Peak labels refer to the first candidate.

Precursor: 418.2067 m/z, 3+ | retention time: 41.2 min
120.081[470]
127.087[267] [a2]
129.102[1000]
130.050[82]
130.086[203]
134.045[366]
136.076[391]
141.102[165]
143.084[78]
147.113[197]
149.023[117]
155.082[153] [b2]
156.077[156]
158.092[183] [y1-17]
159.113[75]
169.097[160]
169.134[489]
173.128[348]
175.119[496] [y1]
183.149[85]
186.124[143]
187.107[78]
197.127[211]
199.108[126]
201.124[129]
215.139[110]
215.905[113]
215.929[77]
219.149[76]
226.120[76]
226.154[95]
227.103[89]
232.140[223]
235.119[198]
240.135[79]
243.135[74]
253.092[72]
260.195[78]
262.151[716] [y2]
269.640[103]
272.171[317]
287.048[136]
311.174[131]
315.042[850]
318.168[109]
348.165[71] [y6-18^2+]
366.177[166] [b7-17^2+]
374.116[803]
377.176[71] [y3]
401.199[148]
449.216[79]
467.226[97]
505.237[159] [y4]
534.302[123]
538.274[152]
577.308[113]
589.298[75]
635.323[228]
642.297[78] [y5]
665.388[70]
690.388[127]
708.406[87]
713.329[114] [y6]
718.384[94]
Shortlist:
1. GPKQEAHQDSR | 0.99
Modified residues: none
Molecular formula: C50H81N19O19
Theoretical neutral mass: 1251.5956 Da
Mass error: +2.1 ppm
Share of listed intensity explained: 19%
Cleavages seen: 7 of 10
Source protein: Uncharacterized protein (NFIA_011830, A1D251)
Cleavage: one end was not made by the enzyme
Residues whose order the peaks leave open: G1-P2, K3-E5

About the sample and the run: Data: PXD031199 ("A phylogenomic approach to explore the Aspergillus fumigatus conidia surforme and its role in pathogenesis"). Conditions of this sample: material: conidial surface peptides (trypsin shaving); medium: potato dextrose agar. Protein cleavage by trypsin. The instrument used was Q Exactive HF.